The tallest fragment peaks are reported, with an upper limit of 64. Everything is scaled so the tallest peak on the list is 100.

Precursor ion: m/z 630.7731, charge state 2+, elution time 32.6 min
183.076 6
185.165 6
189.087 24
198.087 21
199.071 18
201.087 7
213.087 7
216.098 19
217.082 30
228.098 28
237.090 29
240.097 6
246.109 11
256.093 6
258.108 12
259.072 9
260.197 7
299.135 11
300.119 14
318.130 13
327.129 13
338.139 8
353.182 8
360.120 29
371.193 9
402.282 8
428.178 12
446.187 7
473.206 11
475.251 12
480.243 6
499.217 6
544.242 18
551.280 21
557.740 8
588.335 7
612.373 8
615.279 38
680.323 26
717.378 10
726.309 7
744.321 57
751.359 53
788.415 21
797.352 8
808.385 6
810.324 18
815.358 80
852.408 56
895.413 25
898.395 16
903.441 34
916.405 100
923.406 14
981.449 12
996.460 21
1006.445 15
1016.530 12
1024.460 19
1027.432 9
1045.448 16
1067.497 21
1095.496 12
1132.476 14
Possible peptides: none found
Neutral mass: 1259.532 Da

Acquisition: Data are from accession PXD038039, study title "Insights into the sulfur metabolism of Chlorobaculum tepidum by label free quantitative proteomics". The sample was prepared from Chlorobaculum tepidum TLS. Recorded for this sample: material: extracellular sulfur globules; time: 20 hours post incubation. Proteins were proteolysed with trypsin. Note that fragmentation was by HCD.